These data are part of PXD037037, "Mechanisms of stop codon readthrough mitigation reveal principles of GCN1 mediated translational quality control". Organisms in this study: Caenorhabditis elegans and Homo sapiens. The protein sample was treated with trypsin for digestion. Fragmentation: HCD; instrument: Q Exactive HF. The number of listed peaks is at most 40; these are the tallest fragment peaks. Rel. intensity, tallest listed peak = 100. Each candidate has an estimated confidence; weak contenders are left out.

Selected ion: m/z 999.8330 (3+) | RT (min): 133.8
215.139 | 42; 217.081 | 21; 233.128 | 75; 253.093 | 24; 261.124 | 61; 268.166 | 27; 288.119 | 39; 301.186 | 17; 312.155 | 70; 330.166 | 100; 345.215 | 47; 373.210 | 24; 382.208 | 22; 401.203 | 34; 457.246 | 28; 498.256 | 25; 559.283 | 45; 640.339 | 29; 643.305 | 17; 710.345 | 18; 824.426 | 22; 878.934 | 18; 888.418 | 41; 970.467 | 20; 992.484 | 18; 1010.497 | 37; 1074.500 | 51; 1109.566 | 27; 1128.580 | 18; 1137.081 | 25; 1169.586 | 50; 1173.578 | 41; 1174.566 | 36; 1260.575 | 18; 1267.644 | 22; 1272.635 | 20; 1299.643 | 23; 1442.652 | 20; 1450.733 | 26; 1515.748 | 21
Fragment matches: 215.139 b2, 268.166 internal PVA, 288.119 internal TDA, 312.155 b3-H2O, 330.166 b3, 345.215 y3, 373.210 a4, 382.208 internal PVAN, 401.203 b4, 457.246 internal PYPV, 498.256 b5, 640.339 y6, 643.305 b6-H2O, 824.426 y8-CH4SO, 888.418 y8, 1010.497 y9-CH4SO, 1074.500 y9, 1109.566 y10-CH4SO, 1173.578 y10, 1272.635 y11, 1450.733 y13-CH4SO
Proposed sequence: ITDAPYPVANAEQLNQVVWTM(ox)HGTPTK
Posterior probability: 0.90
Theoretical neutral mass: 2996.4702 Da
Precursor error: +2.3 ppm
Share of listed intensity explained: 58%
Backbone bonds with an ion: 10 of 26
Precursor neutral mass: 2996.477 Da